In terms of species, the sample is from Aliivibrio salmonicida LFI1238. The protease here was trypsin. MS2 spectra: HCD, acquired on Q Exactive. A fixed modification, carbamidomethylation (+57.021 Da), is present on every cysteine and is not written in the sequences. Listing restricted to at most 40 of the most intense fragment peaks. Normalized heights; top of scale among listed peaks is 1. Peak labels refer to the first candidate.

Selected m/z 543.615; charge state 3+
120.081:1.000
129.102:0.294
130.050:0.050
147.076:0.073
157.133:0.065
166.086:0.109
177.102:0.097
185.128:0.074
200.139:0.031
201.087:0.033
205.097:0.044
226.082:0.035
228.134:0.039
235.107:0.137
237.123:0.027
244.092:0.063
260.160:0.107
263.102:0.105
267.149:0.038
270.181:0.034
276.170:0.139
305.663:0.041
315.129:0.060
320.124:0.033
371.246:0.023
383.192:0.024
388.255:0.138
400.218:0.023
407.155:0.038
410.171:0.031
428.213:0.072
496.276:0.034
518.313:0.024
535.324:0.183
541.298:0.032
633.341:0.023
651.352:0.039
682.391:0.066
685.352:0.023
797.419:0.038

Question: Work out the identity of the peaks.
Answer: imm. F 120.081, y(1)-NH3 130.050, y(1) 147.076, a(2) 157.133, int(GF-CO) 177.102, b(2) 185.128, int(NL-CO) 200.139, int(AE) 201.087, int(GF) 205.097, int(EN-H2O) 226.082, int(NL) 228.134, int(FD-CO) 235.107, int(EN) 244.092, y(2) 260.160, int(FD) 263.102, int(FK) 276.170, int(AEN) 315.129, int(GFD) 320.124, y(3) 388.255, a(4) 400.218, int(SGFD) 407.155, int(FDF) 410.171, b(4) 428.213, y(4) 535.324, b(5) 541.298, y(5) 682.391, b(7) 685.352, y(6) 797.419

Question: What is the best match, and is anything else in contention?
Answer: LAENLSGFDFFKLQ (confidence 99%)